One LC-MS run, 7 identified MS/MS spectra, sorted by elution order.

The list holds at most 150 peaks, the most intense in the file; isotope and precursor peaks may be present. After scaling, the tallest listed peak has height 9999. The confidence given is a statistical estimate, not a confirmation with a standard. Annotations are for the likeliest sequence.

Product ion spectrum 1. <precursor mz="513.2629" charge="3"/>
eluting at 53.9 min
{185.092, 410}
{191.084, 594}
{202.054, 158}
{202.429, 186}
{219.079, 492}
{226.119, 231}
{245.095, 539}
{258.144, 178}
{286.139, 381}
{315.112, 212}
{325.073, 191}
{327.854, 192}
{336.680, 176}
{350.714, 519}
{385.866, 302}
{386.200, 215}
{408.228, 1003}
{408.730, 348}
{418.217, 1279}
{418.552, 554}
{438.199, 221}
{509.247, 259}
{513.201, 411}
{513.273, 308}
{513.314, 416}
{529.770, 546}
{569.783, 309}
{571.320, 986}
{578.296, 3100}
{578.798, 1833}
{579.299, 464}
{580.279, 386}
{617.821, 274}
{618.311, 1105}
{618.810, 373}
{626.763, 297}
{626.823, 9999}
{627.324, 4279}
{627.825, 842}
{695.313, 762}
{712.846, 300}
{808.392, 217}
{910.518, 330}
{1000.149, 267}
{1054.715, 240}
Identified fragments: 626.82 y_11++, 627.32 y_11++ isotope, 578.30 y_10++, 578.80 y_10++ isotope, 418.22 y_11+++, 618.31 y_11-NH3++, 408.23 y_7++, 627.83 y_11++ 2nd isotope, 418.55 y_11+++ isotope, 529.77 y_9++, 350.71 y_6++, 579.30 y_10++ 2nd isotope, 286.14 b_3, 618.81 y_11-NH3++ isotope, 408.73 y_7++ isotope, 569.78 y_10-NH3++, 712.85 y_13++, 617.82 y_11-H2O++, 226.12 int(PQ), 438.20 int(DPPQ), 258.14 a_3
Call: LGDPPQDDRNIAAR - 90%
Calculated monoisotopic mass: 1536.7645 Da
Explained intensity: 77%
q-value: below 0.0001
Observed mass: 1536.767 Da

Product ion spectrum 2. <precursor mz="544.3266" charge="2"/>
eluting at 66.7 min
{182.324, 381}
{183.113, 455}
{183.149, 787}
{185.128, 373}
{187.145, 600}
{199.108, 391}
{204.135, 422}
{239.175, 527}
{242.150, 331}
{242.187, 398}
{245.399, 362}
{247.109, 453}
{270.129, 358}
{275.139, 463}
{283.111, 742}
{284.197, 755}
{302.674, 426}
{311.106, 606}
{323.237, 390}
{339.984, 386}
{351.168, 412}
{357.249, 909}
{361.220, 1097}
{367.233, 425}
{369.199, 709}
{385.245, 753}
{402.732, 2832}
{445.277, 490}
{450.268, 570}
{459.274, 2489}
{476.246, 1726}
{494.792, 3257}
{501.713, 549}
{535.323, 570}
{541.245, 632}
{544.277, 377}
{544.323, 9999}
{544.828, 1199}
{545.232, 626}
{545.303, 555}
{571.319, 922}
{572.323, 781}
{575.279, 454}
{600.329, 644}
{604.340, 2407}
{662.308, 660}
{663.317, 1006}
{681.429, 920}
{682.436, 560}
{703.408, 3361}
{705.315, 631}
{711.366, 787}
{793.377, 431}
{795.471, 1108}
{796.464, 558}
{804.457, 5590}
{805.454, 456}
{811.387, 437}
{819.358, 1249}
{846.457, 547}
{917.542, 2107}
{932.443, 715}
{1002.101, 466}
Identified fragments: 544.32 precursor++, 804.46 y_7, 703.41 y_6, 494.79 y_9++, 402.73 y_7++, 459.27 y_8++, 604.34 y_5, 917.54 y_8, 476.25 y_4, 544.83 precursor++ isotope, 361.22 y_3, 357.25 a_4, 284.20 b_3, 385.25 b_4, 450.27 y_8-H2O++, 535.32 precursor-H2O++, 805.45 y_7 isotope, 302.67 y_5++, 367.23 b_4-H2O, 185.13 int(AI)
Call: VAITVKDVSR - 99%
Calculated monoisotopic mass: 1086.6397 Da
Explained intensity: 62%
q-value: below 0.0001
Observed mass: 1086.639 Da

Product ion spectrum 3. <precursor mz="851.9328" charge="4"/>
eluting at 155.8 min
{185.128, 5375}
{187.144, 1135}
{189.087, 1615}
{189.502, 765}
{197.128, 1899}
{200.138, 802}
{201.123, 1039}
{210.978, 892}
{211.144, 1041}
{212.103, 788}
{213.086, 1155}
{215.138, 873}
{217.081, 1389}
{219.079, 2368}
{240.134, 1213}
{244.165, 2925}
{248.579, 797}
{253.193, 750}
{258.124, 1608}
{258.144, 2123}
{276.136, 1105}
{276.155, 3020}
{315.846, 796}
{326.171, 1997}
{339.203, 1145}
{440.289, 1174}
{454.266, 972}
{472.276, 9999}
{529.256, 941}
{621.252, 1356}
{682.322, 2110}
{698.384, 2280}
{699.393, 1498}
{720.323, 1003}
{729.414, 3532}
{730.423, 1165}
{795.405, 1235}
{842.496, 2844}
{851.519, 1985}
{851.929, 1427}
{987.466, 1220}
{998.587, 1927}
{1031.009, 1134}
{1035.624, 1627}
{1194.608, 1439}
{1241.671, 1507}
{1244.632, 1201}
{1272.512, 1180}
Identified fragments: 472.28 y_4, 185.13 b_2, 729.41 y_7, 276.16 y_2, 842.50 y_8, 258.14 y_2-H2O, 326.17 int(PVE), 998.59 y_10, 197.13 int(PV), 189.09 int(SE-CO), 1241.67 y_12, 1194.61 y_22++, 851.93 precursor++++, 217.08 int(SE), 730.42 y_7 isotope, 276.14 int(GFA), 211.14 int(LP), 201.12 int(IS), 454.27 y_4-H2O, 200.14 int(KA)
Call: ALISEEGFAVAEKAEETEKMQDGVIGSLPVEK - 90%
Calculated monoisotopic mass: 3403.7069 Da
Explained intensity: 55%
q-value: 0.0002
Observed mass: 3403.702 Da

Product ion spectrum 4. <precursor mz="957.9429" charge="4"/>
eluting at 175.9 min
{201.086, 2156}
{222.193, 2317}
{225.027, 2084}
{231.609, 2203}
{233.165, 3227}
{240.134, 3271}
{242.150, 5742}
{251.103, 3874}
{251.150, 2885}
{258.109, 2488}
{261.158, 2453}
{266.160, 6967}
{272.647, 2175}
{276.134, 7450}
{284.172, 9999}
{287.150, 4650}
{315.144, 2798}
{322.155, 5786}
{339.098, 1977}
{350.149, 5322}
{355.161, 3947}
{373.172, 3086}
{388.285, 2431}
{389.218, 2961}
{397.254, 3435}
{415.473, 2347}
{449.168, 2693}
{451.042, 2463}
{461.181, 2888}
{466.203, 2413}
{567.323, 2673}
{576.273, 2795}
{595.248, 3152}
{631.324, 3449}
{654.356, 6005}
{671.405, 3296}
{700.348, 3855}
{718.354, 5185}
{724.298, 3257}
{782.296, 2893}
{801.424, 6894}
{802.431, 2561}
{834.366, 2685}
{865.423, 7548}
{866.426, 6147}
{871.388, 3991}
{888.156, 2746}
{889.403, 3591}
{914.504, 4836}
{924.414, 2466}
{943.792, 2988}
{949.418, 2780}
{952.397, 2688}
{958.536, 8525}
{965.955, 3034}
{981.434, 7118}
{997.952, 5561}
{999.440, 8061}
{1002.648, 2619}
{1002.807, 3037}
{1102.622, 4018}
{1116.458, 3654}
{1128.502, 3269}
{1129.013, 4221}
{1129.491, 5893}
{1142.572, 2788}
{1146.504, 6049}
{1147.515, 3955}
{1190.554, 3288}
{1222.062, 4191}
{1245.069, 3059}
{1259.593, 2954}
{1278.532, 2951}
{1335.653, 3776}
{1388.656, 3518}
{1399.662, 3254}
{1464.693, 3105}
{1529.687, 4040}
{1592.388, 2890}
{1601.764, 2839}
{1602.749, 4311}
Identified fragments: 284.17 y_2, 999.44 b_8, 865.42 y_7, 981.43 b_8-H2O, 266.16 y_2-H2O, 801.42 y_7-CH4SO, 866.43 y_7 isotope, 1146.50 b_9, 654.36 y_6-CH4SO, 1129.49 b_9-NH3, 718.35 y_6, 914.50 y_8-CH4SO, 1129.01 y_18++ isotope, 871.39 b_7, 1147.52 b_9 isotope, 355.16 b_3-H2O, 700.35 y_6-H2O, 1335.65 y_11-CH4SO, 631.32 y_5, 397.25 y_3, 240.13 b_2-H2O, 1128.50 y_18++, 1399.66 y_11, 1464.69 y_12-CH4SO, 373.17 b_3, 389.22 int(QFL), 1259.59 b_10, 1601.76 y_13-CH4SO, 567.32 y_5-CH4SO, 802.43 y_7-CH4SO isotope, 466.20 int(AEQH), 272.65 y_4++
Call: EKDYSTFQFLQWYVAEQHEEEYLFSSM(+15.99)LHK - 90%
Calculated monoisotopic mass: 3827.7454 Da
Explained intensity: 47%
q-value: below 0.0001
Observed mass: 3827.742 Da

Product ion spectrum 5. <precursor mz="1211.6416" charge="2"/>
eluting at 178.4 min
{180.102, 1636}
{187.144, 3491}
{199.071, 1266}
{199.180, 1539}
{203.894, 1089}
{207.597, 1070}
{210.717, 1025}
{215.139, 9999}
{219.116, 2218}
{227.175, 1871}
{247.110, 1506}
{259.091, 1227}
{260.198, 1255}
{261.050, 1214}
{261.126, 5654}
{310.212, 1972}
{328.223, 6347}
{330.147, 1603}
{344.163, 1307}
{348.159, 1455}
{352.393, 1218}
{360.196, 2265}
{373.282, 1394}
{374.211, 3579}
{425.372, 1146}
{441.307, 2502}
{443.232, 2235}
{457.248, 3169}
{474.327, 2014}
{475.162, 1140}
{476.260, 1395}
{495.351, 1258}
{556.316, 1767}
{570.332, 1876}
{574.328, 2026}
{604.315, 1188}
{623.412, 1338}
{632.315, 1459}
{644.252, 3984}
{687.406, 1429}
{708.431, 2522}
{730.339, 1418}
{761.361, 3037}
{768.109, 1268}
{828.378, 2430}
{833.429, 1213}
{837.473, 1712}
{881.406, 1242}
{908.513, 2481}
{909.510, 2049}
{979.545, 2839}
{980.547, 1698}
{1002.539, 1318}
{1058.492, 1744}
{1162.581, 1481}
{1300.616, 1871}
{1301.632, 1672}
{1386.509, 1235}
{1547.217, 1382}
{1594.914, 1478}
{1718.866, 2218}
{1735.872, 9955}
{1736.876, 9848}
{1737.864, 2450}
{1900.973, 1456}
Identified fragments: 215.14 b_2, 1735.87 y_16, 1736.88 y_16 isotope, 328.22 b_3, 261.13 int(IM(+15.99)), 644.25 int(PSNTED), 374.21 int(LIM(+15.99)), 187.14 a_2, 457.25 int(IM(+15.99)VP), 979.55 y_9, 708.43 y_6, 441.31 b_4, 908.51 y_8, 360.20 int(IM(+15.99)V), 219.12 int(M(+15.99)V-CO), 1718.87 y_16-NH3, 909.51 y_8 isotope, 474.33 y_4, 310.21 b_3-H2O, 570.33 b_5-H2O, 227.18 int(LL), 837.47 y_7, 980.55 y_9 isotope, 199.18 int(LL-CO), 247.11 int(M(+15.99)V), 687.41 b_6, 373.28 y_3, 623.41 b_6-CH4SO, 344.16 int(M(+15.99)VP), 260.20 y_2
Call: TLLIM(+15.99)VPSNTEDIAAEYATLLK - 99%
Calculated monoisotopic mass: 2421.2713 Da
Explained intensity: 64%
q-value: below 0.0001
Observed mass: 2421.269 Da

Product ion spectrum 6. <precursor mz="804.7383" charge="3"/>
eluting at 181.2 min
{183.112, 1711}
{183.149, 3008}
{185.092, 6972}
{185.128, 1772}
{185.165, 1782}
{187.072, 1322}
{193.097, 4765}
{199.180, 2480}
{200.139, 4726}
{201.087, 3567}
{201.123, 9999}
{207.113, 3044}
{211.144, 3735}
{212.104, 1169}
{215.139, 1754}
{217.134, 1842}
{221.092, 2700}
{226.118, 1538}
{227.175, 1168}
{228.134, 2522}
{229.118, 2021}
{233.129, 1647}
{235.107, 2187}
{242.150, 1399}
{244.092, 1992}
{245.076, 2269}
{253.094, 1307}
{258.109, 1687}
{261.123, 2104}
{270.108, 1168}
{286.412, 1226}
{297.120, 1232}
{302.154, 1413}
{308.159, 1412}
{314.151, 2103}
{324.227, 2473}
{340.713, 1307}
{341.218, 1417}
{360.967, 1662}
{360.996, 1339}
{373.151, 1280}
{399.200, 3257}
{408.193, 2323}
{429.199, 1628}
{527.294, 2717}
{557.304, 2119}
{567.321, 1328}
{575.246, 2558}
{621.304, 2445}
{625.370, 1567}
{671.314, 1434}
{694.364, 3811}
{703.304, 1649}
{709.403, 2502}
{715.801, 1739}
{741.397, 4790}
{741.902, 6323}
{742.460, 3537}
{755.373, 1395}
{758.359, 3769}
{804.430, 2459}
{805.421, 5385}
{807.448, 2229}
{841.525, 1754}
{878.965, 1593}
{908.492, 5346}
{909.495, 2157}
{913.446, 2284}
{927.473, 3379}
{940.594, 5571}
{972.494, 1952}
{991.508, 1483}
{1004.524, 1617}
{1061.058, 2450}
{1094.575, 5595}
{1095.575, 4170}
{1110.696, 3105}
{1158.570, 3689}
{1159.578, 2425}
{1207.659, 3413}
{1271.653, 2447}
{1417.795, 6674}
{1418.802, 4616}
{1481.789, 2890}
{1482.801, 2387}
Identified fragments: 201.12 a_2, 1417.80 y_12-CH4SO, 741.90 y_12++ isotope, 1094.58 y_9-CH4SO, 908.49 y_8-CH4SO, 741.40 y_12++, 1418.80 y_12-CH4SO isotope, 1095.58 y_9-CH4SO isotope, 694.36 y_6-CH4SO, 758.36 y_6, 1158.57 y_9, 1207.66 y_10-CH4SO, 1481.79 y_12, 709.40 y_12-CH4SO++, 1271.65 y_10, 621.30 y_5, 1159.58 y_9 isotope, 1482.80 y_12 isotope, 807.45 y_7-CH4SO, 909.50 y_8-CH4SO isotope, 557.30 y_5-CH4SO, 229.12 b_2, 972.49 y_8, 991.51 y_18-H2O++, 308.16 b_3-H2O
Call: DIPSFGADGAPLLWTLHELGM(+15.99)R - 90%
Calculated monoisotopic mass: 2411.1944 Da
Explained intensity: 40%
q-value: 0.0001
Observed mass: 2411.193 Da

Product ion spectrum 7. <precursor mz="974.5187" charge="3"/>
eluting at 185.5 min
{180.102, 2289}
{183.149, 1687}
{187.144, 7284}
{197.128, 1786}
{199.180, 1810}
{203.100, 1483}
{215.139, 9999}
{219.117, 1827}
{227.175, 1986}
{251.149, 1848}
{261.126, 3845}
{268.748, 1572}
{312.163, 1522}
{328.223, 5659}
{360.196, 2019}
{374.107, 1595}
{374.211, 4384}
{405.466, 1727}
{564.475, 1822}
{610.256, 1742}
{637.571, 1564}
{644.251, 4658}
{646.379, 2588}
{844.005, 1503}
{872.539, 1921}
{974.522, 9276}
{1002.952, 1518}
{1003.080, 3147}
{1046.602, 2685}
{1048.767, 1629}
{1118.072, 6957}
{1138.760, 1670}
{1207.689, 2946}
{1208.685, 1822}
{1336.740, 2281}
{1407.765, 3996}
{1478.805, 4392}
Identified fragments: 215.14 b_2, 974.52 precursor+++, 187.14 a_2, 1118.07 y_20++, 328.22 b_3, 644.25 int(PSNTED), 1478.81 y_13, 374.21 int(LIM(+15.99)), 1407.77 y_12, 261.13 int(IM(+15.99)), 1207.69 y_10, 646.38 y_5, 1336.74 y_11, 360.20 int(IM(+15.99)V), 227.18 int(LL), 872.54 y_7, 1208.69 y_10 isotope, 199.18 int(LL-CO), 197.13 b_2-H2O
Call: TLLIM(+15.99)VPSNTEDIAAEYATLLKELEK - 90%
Calculated monoisotopic mass: 2920.5355 Da
Explained intensity: 71%
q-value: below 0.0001
Observed mass: 2920.534 Da

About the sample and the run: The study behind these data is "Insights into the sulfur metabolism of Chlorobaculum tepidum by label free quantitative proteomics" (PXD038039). The origin of the sample is Chlorobaculum tepidum TLS. Label-free proteomics of the green sulfur bacterium Chlorobaculum tepidum at different metabolic states: sulfur production (10 h), start (20 h) and end (40 h) of sulfur consumption after incubation. Whole cell lysates and purified extracellular sulfur globules were analysed. Sample details: material: whole cell lysate; time: 40 hours post incubation. Protease: trypsin. Frag. method: HCD.